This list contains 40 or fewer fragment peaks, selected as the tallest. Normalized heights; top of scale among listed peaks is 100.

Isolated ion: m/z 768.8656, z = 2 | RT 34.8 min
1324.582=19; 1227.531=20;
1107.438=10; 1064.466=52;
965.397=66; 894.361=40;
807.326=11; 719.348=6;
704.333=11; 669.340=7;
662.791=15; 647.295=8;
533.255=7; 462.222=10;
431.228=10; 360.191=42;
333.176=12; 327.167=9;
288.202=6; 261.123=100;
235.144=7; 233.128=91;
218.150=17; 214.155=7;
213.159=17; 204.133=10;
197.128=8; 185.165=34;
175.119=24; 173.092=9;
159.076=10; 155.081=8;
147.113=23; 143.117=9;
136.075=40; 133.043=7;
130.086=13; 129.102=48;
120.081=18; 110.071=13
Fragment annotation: y1 (147.113), y2 (218.150), y3 (333.176), y4 (462.222), y5 (533.255), y6 (647.295), y7 (807.326), y8 (894.361), y9 (965.397), y10 (1064.466), y11 (1227.531), y12 (1324.582), y12²⁺ (662.791), b2 (213.159), y1-H2O (129.102), y1-NH3 (130.086), a2 (185.165), AS internal (159.076), PY-CO internal (233.128), PY internal (261.123), PYV internal (360.191), PYVA internal (431.228), imm. C(cam) (133.043), imm. Y (136.075)
Leading candidate: VLPYVASC[Carbamidomethyl]NAEDAK (confidence 90%)
Chemical formula: C66H105N17O23S | Intensity explained: 81% | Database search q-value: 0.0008 | Source protein: Iron starvation induced protein (ISIP2A, B7FYL2) | Taxon: Phaeodactylum tricornutum | Measured neutral mass: 1535.717 Da | Order not shown by the fragments: V1-L2

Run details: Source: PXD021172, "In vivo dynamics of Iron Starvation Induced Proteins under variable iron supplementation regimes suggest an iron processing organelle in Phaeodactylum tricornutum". The specimen is from Phaeodactylum tricornutum. Recorded for this sample: material: cells. Digestion of the proteins employed trypsin. Measurements were performed with Q Exactive Plus as the instrument.